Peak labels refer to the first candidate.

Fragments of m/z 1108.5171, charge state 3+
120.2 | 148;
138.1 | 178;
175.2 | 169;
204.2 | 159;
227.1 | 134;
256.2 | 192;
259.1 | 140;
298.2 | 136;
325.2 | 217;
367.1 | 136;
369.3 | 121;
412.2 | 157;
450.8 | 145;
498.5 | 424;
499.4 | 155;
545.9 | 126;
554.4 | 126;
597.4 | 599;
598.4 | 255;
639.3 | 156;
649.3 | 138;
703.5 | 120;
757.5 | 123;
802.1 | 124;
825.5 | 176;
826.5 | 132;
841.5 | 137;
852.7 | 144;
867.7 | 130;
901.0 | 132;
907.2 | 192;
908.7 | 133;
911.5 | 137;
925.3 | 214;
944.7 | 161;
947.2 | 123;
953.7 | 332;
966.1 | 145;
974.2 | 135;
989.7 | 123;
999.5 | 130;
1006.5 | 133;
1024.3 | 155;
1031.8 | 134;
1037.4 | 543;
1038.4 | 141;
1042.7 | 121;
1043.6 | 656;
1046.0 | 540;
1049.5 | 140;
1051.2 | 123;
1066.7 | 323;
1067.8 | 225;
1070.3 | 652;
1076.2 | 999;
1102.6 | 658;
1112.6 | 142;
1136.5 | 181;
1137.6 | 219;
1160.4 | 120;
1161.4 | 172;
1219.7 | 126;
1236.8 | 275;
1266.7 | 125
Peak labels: 1076.2 (parent-H3PO4+++), 597.4 (y5), 1046.0 (y19++), 498.5 (y4), 953.7 (y8), 1066.7 (y9), 1236.8 (y11), 598.4 (y5 13C), 1067.8 (y9 13C), 325.2 (b3-H3PO4), 925.3 (y16++), 256.2 (b2), 1136.5 (b10-H3PO4), 825.5 (y7), 175.2 (y1), 944.7 (b16++ or y17-H2O++), 412.2 (b4-H3PO4), 499.4 (y4 13C), 1006.5 (b8), 867.7 (y15++)
Sequence: RVS[Phospho]SSS[Phospho]ELDLPSGDHC[Carbamidomethyl]EAGLLQLDVPLLR
Certainty: 35%
Could also be: RVSS[Phospho]SS[Phospho]ELDLPSGDHC[Carbamidomethyl]EAGLLQLDVPLLR (20%); RVSSS[Phospho]S[Phospho]ELDLPSGDHC[Carbamidomethyl]EAGLLQLDVPLLR (15%); RVS[Phospho]SS[Phospho]SELDLPSGDHC[Carbamidomethyl]EAGLLQLDVPLLR (15%)
The doubt is over which residue is modified.
Source protein: Unconventional myosin-XVIIIa (MYO18A, Q92614)
Protein positions: 1065-1093

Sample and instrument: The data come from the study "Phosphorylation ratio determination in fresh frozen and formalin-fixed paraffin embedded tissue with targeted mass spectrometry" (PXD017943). Organism(s): Homo sapiens. Sample conditions: material: formalin-fixed paraffin-embedded brain tissue; clinical group: glioblastoma multiforme. Instrument | Orbitrap Fusion Lumos. Expect fragment mass errors of up to 0.5 m/z.